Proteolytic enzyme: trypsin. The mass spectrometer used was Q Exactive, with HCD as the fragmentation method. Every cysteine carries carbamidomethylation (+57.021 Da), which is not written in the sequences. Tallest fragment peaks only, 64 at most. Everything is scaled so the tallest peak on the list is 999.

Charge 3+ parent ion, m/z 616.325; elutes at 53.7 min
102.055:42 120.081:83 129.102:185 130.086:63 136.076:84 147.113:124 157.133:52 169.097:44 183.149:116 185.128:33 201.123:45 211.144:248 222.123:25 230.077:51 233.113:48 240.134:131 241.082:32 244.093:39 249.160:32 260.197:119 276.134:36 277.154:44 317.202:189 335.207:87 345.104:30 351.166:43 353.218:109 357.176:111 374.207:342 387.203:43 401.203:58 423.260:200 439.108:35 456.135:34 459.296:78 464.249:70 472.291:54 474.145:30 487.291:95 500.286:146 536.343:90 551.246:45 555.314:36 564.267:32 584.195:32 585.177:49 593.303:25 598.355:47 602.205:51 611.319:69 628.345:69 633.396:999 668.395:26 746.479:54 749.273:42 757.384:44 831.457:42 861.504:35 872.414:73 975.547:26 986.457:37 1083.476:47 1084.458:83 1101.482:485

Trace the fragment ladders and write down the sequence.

Neutral precursor mass: 1845.953 Da, from m/z 616.325 at charge 3+.

y series read C-terminus first; origin at water plus a proton (19.018):
y1 147.113: +128.095 = K
y2 260.197: +113.084 = L/I
y3 423.260: +163.063 = Y
y4 536.343: +113.083 = L/I
y5 633.396: +97.053 = P
y6 746.479: +113.083 = L/I
y7 861.504: +115.025 = D
y8 975.547: +114.043 = N
Beyond the last y ion, up to the whole peptide (MH+): 871.41 = an unread stretch

In the b series, reading runs from the N-terminus and begins at a proton (1.007):
b ion 240.134: +239.127 = an unread stretch
b ion 353.218: +113.084 = L/I
b ion 500.286: +147.068 = F
b ion 628.345: +128.059 = Q
b ion 757.384: +129.039 = E
b ion 872.414: +115.030 = D
b ion 986.457: +114.043 = N
b ion 1101.482: +115.025 = D

Reading, N- to C-terminus: {239.127}LFQEDNDLPLYLK (unresolved stretches are given as masses). L = Leu or Ile.

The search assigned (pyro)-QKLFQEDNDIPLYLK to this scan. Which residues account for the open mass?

- (pyro)-QK: calculated 239.127, observed 239.127
Calculated mass 1845.951 Da; observed 1845.953 Da.

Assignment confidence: 99%
Explained peaks: E immonium = 102.055, F immonium = 120.081, y1-H2O = 129.102, y1-NH3 = 130.086, Y immonium = 136.076, y1 = 147.113, internal-IP-CO = 183.149, internal-IP = 211.144, b2-H2O = 222.123, internal-DN = 230.077, b2 = 240.134, internal-LY-CO = 249.160, y2 = 260.197, internal-FQ = 276.134, internal-LY = 277.154, y5^2 = 317.202, b3-H2O = 335.207, internal-DND = 345.104, b3 = 353.218, internal-PLY = 374.207, y3 = 423.260, a4 = 472.291, internal-EDND = 474.145, internal-IPLY = 487.291, b4 = 500.286, y4 = 536.343, b9^2 = 551.246, b5-NH3 = 611.319, b5 = 628.345, y5 = 633.396, y6 = 746.479, b6 = 757.384, y7 = 861.504, b7 = 872.414, y8 = 975.547, b8 = 986.457, b9-H2O = 1083.476, b9-NH3 = 1084.458, b9 = 1101.482